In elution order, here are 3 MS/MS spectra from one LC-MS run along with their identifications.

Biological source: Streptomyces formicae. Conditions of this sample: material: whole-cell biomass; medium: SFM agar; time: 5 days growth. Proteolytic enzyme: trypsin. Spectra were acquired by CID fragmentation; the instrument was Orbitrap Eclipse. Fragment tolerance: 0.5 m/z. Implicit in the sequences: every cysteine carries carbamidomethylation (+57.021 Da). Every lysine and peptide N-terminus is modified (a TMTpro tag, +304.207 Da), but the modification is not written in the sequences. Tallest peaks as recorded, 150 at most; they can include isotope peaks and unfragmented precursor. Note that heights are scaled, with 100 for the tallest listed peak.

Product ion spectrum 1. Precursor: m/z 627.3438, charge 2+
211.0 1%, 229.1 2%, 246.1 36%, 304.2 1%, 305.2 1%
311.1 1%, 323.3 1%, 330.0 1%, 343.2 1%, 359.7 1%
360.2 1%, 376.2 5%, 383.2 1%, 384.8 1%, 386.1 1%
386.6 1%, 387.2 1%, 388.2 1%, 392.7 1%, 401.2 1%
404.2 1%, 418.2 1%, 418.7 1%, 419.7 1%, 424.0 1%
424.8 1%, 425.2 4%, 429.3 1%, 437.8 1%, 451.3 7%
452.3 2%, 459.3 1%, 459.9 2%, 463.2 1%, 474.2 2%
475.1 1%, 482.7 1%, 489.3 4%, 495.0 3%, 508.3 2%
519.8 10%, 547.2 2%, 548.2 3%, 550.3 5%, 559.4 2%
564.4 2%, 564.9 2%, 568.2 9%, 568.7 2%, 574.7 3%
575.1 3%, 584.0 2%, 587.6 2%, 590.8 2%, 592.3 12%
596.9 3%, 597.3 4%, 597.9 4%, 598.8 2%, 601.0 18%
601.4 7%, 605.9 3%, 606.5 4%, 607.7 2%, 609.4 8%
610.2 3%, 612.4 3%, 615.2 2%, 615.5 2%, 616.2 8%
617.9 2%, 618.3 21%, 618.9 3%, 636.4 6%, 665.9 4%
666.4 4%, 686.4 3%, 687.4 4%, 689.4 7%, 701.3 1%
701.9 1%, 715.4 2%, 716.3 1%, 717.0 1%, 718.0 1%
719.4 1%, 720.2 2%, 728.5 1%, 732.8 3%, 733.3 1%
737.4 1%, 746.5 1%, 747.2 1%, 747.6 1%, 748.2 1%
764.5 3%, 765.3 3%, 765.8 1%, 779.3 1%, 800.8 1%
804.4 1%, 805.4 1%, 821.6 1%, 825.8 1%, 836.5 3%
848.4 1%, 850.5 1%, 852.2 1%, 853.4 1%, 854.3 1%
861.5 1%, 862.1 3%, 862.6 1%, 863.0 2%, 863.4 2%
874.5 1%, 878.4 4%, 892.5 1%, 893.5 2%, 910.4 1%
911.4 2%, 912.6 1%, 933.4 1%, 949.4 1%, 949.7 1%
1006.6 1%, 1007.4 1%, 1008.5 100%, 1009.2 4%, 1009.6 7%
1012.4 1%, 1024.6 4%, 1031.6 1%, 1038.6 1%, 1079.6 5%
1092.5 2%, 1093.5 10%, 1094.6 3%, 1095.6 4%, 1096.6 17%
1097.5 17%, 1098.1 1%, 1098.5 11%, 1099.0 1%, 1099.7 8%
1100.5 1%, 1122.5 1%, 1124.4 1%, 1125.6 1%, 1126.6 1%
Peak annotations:
ion	m/z
y2 +AR	246.1
y6	636.4
y7 +E	765.3
y8 +I	878.4
b1 +A	376.2
b2 +I	489.3
b4 +EA	689.4
b5 +F	836.5
b7 +GD	1008.5
b8 +A	1079.6
y2-NH3	229.1
y5-H2O	547.2
y5-NH3	548.2
Putative IDs:
1. AIEAFGDAR [99%]

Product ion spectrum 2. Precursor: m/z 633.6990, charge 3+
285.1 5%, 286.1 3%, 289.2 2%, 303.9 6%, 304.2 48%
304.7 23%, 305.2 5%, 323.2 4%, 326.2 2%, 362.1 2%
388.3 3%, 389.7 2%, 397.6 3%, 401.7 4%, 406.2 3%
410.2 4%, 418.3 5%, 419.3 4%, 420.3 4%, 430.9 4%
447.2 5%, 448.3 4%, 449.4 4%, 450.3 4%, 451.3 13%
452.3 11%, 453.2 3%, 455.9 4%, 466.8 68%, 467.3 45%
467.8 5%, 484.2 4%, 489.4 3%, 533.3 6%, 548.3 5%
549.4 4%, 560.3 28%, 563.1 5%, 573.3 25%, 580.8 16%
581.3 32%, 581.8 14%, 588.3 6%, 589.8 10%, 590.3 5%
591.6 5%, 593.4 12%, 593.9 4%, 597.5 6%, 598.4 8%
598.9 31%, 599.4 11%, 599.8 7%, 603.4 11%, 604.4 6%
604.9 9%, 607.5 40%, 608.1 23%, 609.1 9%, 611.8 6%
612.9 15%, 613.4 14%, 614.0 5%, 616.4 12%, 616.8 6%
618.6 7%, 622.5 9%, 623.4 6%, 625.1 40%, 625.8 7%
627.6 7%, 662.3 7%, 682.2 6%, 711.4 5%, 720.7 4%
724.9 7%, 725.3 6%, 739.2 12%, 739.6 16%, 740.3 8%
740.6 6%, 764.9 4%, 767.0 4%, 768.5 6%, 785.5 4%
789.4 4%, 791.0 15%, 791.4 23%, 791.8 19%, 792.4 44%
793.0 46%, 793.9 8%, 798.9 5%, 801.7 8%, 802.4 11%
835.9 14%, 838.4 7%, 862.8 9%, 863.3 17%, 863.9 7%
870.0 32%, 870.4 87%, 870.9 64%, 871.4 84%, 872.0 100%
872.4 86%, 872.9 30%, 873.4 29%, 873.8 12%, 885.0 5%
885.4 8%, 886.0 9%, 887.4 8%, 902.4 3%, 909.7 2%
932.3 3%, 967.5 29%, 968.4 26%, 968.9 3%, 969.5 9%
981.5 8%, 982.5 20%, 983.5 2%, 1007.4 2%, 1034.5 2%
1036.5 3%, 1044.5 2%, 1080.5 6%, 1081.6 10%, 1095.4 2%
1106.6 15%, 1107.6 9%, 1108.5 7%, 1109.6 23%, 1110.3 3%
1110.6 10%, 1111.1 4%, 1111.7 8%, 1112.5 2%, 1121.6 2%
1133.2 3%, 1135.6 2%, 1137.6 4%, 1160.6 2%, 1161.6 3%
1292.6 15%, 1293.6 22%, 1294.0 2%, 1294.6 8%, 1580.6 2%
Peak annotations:
ion	m/z
y2 +KR	607.5
y2++	304.2
y5++ +LPD	466.8
y7++ +VE	581.3
b4	739.6
b5 +V	838.4
b6 +E	967.5
b7 +L	1080.5
b8++ +P	589.8
b9 +D	1292.6
b10++ +K	863.3
y4-NH3	802.4
Putative IDs:
1. FSAEVELPDKR [90%]

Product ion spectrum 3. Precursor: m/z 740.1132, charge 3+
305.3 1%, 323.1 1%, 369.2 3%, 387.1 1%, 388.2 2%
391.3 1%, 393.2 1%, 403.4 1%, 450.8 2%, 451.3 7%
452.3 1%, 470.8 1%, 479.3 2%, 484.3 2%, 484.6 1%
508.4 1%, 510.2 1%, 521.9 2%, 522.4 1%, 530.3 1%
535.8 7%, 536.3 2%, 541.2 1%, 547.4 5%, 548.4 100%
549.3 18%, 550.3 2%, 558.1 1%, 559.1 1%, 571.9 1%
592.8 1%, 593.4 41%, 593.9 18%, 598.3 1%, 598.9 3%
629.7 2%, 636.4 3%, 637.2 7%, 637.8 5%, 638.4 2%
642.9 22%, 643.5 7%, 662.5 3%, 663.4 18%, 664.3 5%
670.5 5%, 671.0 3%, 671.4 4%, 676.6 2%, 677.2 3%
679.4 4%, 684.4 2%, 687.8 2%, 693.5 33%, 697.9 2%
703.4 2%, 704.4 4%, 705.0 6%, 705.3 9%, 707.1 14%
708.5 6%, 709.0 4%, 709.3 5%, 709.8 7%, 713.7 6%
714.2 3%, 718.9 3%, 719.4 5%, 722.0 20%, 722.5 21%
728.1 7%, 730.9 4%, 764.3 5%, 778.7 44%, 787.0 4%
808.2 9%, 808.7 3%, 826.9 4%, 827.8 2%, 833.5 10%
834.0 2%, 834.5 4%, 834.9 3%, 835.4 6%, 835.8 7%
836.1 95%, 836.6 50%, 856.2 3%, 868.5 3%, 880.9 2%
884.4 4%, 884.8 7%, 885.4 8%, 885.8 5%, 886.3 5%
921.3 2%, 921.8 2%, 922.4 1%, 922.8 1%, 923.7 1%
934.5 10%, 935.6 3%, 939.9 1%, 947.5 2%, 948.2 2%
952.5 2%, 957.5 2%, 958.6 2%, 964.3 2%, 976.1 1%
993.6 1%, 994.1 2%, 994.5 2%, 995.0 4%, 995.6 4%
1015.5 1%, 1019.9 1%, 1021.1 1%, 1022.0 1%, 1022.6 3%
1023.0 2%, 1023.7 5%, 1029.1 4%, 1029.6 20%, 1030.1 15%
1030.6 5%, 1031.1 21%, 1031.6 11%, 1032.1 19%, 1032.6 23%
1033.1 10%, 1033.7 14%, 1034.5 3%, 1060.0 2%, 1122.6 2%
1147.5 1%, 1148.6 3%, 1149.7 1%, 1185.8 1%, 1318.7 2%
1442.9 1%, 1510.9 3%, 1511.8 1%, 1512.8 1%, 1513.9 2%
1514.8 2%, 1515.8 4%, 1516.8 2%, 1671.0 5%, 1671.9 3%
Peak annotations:
ion	m/z
y1 +K	451.3
y2 +P	548.4
y3 +D	663.4
y5 +GI	833.5
y6 +T	934.5
y8 +DV	1148.6
b1++ +K	369.2
b3 +YG	957.5
b5++ +ID	593.4
b6++ +V	642.9
b7++ +T	693.5
b8++ +G	722.0
b9++ +I	778.7
b10 +D	1671.0
b10++	836.1
y1 13C	452.3
y2 13C	549.3
y3 13C	664.3
y6 13C	935.6
b3 13C	958.6
y8 13C	1149.7
b10 13C	1671.9
Putative IDs:
1. KYGIDVTGIDPK [99%]